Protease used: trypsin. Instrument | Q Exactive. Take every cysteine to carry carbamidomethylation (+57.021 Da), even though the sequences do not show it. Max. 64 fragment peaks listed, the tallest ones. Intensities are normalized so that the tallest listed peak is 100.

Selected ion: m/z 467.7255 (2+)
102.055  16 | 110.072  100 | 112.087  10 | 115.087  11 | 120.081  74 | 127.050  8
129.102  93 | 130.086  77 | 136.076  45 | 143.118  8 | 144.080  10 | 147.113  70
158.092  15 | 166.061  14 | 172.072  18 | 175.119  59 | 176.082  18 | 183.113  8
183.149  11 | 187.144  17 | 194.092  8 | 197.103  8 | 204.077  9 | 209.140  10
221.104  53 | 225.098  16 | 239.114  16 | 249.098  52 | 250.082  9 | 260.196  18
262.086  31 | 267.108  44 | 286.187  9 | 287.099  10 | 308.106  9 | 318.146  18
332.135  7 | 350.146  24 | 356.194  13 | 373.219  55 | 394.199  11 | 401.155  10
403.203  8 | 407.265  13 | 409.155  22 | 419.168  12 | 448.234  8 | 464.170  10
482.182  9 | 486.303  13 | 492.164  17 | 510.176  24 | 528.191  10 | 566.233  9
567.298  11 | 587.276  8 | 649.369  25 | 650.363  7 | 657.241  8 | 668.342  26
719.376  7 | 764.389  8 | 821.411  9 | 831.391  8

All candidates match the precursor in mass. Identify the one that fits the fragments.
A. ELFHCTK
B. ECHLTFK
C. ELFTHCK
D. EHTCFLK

Option D, EHTCFLK.

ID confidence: firm, 99%
Annotation:
102.055: a1+
110.072: imm H
120.081: imm F
129.102: y1-H2O+
130.086: y1-NH3+
147.113: y1+
239.114: a2+
249.098: b2-H2O+
260.196: y2+
262.086: TC internal
267.108: b2+
308.106: CF internal
350.146: b3-H2O+
394.199: y6-H2O++
403.203: y6++
407.265: y3+
409.155: TCF internal
510.176: b4-H2O+
528.191: b4+
567.298: y4+
657.241: b5-H2O+
668.342: y5+